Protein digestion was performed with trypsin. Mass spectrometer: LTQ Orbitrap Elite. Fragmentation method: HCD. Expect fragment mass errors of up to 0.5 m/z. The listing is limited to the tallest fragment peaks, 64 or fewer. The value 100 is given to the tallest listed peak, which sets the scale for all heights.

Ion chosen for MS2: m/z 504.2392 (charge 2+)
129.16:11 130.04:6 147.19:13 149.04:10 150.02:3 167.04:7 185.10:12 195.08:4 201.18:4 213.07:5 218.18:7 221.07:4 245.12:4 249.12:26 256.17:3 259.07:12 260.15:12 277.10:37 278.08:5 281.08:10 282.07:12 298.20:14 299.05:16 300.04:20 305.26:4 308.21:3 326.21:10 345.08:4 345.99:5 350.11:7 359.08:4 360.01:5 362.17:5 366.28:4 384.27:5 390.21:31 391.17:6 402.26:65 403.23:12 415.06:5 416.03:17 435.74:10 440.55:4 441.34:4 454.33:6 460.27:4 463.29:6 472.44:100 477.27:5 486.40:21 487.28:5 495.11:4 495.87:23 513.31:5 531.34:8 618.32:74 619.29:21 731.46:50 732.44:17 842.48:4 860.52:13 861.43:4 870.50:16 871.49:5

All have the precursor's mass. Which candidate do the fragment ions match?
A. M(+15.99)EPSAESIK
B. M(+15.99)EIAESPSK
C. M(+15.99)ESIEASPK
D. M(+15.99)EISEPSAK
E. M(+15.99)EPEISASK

D - M(+15.99)EISEPSAK.

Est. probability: 0.99
Ion assignments:
mz,ion
129.16,y1-H2O
147.19,y1
201.18,y2-NH3
218.18,y2
249.12,a2
259.07,b2-H2O
277.10,b2
305.26,y3
362.17,a3
366.28,y7++
384.27,y4-H2O
390.21,b3
391.17,b3 iso1
402.26,y4
403.23,y4 iso1
477.27,b4
513.31,y5-H2O
531.34,y5
618.32,y6
619.29,y6 iso1
731.46,y7
732.44,y7 iso1
842.48,y8-H2O
860.52,y8
861.43,b8